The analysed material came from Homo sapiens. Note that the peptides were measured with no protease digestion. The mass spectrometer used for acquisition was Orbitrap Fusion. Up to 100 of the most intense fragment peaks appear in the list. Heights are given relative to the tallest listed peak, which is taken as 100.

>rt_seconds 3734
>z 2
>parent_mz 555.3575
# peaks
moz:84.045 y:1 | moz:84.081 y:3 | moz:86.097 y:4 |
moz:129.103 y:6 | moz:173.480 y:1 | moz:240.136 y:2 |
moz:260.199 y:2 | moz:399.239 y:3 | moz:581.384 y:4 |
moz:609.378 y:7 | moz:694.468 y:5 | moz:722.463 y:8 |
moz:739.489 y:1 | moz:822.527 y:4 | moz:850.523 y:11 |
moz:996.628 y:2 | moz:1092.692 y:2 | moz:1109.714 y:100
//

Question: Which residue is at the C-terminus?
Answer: That is leucine or isoleucine (L/I).

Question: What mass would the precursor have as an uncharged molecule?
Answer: 1108.700 Da, i.e. (m/z − 1.00728) × 2.

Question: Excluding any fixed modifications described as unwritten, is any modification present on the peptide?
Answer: The answer is no.

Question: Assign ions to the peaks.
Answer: 260.20 -> y2 +KL | 399.24 -> b3 +RLE | 609.38 -> b5 +PL | 722.46 -> b6 +L | 850.52 -> b7 +Q | 240.14 -> b4-17^2 | 581.38 -> a5 | 694.47 -> a6 | 822.53 -> a7 | 1109.71 -> prec | 84.05 -> imm E-18 | 84.08 -> imm K-17 | 86.10 -> imm L/I

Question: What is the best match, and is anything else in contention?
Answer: RLEPLLQKL
Est. probability: 98%

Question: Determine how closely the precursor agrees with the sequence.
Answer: From the calculated m/z, 555.3557, an error of +3.3 ppm follows.

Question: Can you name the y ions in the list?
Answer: y2.